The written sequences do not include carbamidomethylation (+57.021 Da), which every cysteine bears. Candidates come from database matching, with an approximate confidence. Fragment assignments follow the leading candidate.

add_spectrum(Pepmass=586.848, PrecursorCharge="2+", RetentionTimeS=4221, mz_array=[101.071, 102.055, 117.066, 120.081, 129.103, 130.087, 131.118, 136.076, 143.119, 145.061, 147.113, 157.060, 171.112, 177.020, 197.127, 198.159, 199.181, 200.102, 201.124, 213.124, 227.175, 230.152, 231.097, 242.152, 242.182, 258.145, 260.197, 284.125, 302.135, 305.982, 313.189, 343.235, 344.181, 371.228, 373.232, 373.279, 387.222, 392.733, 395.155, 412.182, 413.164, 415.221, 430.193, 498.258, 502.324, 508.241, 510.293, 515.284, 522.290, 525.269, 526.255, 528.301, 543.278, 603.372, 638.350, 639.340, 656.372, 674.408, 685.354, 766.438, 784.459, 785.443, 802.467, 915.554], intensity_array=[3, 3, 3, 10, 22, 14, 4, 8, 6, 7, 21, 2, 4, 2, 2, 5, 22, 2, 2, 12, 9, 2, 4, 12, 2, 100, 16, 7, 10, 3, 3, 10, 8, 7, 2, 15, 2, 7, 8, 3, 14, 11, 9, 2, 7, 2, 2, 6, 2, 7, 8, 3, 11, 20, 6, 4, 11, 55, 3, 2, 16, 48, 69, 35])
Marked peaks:
- y1 +K, 147.11
- y2 +L, 260.20
- y3 +I, 373.28
- y4 +E, 502.32
- y5 +T, 603.37
- y6 +A, 674.41
- y7 +Q, 802.47
- y8 +I, 915.55
- b2 +SG, 145.06
- b3 +L, 258.15
- b4 +I, 371.23
- y1-H2O, 129.10
- y1-NH3, 130.09
- y7-H2O, 784.46
- y7-NH3, 785.44
- y7-H2O^2+, 392.73
- a2, 117.07
- a3, 230.15
- a4, 343.24
- int(GL-CO), 143.12
- int(GL), 171.11
- int(LI-CO), 199.18
- int(QA), 200.10
- int(LI), 227.18
- int(TE), 231.10
- int(IQ), 242.15
- int(ATE-H2O), 284.13
- int(ATE), 302.14
- int(IQA), 313.19
- int(TEI), 344.18
- int(ATEI), 415.22
- int(QATE), 430.19
- immonium Q, 101.07
- immonium E, 102.06
ID: SGLIQATEILK [confident, 99%]
Share of listed intensity explained: 80%
Bond coverage: 9 of 10
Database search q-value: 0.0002
Protein match: PhoH-like protein (CD630_24411, Q182C7)
Measured neutral mass: 1171.681 Da
Stretches of unproven order: S1-G2

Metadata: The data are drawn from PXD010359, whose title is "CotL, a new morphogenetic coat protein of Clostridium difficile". Biological source: Clostridioides difficile 630. Conditions of this sample: strain: 630; material: spores; extract: total spore proteins, urea 8 M. Digestion of the proteins employed trypsin. Peptides were fragmented with HCD and the spectra were recorded on Q Exactive HF.